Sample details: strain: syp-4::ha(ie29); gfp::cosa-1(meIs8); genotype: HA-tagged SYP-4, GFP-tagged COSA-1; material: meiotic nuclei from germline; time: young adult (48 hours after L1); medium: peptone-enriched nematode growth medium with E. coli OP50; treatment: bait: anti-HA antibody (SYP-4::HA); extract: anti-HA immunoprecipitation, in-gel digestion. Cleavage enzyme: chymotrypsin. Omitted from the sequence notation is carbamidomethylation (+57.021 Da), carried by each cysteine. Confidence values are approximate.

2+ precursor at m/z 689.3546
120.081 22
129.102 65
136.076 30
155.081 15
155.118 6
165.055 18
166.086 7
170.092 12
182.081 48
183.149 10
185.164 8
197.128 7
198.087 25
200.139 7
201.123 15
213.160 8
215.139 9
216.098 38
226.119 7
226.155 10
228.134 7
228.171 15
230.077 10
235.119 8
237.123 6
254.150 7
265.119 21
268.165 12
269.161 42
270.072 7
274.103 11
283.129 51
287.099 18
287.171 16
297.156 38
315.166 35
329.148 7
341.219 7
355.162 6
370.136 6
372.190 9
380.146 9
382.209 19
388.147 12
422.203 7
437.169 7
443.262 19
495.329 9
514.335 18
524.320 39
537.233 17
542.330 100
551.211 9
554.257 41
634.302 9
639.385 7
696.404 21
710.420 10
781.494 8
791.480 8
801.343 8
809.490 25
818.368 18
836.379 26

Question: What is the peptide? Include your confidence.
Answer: GGTVKVPGINGDTY, probability 99%

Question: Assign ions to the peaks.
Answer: 182.081 [y(1)+ +Y] | 283.129 [y(2)+ +T] | 836.379 [y(8)+] | 216.098 [b(3)+ +GGT] | 315.166 [b(4)+ +V] | 443.262 [b(5)+ +K] | 542.330 [b(6)+ +V] | 639.385 [b(7)+ +P] | 696.404 [b(8)+ +G] | 809.490 [b(9)+ +I] | 265.119 [y(2)-H2O+] | 380.146 [y(3)-H2O+] | 437.169 [y(4)-H2O+] | 551.211 [y(5)-H2O+] | 818.368 [y(8)-H2O+] | 198.087 [b(3)-H2O+] | 297.156 [b(4)-H2O+] | 524.320 [b(6)-H2O+] | 791.480 [b(9)-H2O+] | 287.171 [a(4)+] | 514.335 [a(6)+] | 781.494 [a(9)+] | 155.081 [int PG] | 197.128 [int VP] | 200.139 [int IN-CO] | 201.123 [int TV] | 228.134 [int IN] | 228.171 [int VK] | 254.150 [int VPG] | 268.165 [int PGI] | 274.103 [int GDT] | 287.099 [int NGD] | 382.209 [int PGIN] | 388.147 [int NGDT] | 554.257 [int PGINGD] | 136.076 [Imm-Y]

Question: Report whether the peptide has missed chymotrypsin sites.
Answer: No.

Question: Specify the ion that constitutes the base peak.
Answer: What appears at m/z 542.330 is b(6)+, namely the first 6 residues (GGTVKV), charge 1+.